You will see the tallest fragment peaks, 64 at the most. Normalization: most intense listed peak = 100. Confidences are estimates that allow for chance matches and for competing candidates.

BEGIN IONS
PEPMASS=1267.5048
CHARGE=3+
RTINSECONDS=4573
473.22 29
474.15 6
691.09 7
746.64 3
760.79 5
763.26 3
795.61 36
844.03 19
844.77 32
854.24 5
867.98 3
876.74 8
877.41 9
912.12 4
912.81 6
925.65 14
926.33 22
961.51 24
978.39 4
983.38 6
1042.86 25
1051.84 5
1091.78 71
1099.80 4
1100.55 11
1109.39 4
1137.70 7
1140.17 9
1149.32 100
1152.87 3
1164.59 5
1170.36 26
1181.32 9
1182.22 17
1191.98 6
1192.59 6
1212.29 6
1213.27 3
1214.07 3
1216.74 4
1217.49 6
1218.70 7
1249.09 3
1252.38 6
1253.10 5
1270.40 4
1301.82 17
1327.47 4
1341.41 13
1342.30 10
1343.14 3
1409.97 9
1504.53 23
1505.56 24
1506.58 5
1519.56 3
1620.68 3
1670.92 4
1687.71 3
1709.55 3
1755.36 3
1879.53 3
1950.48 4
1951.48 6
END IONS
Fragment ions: [(1149.32, "y17 2+"), (1091.78, "y16 2+"), (795.61, "y12-H3PO4 2+ or y11 2+"), (844.77, "y19 3+ or y12 2+"), (473.22, "y2"), (1170.36, "y28 3+"), (1042.86, "y15 2+"), (1505.56, "b13 M+1"), (961.51, "y14 2+"), (1504.53, "b13"), (926.33, "y13 2+"), (1301.82, "y20 2+"), (1341.41, "b12"), (1342.30, "b12 M+1"), (1140.17, "y17-H2O 2+ or b20-H3PO4 2+"), (1181.32, "b10-H2O or y18-H3PO4 2+"), (1409.97, "y22 2+"), (876.74, "y13-H3PO4 2+"), (691.09, "b6"), (983.38, "b8"), (1951.48, "b17 M+1"), (474.15, "y2 M+1"), (854.24, "b7"), (1950.48, "b17"), (1270.40, "b11"), (1670.92, "y26 2+"), (1687.71, "y12"), (1879.53, "b16")]
First choice: [+42.0106]-SYPADDYESEAAYDPYAYPS[+79.9663]DYDM[+15.9949]HTGDPK[+229.1629]
ID confidence: weak
Alternatives: [+42.0106]-SYPADDYESEAAYDPYAYPSDYDM[+15.9949]HT[+79.9663]GDPK[+229.1629] (weak); [+42.0106]-SYPADDYESEAAYDPYAYPSDY[+79.9663]DM[+15.9949]HTGDPK[+229.1629] (very weak)

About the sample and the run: The material is from Homo sapiens. Peptides were produced with trypsin as the protease. Instrument and fragmentation method: Orbitrap Fusion Lumos, CID. The fragment scans are low resolution (about ±0.5 m/z).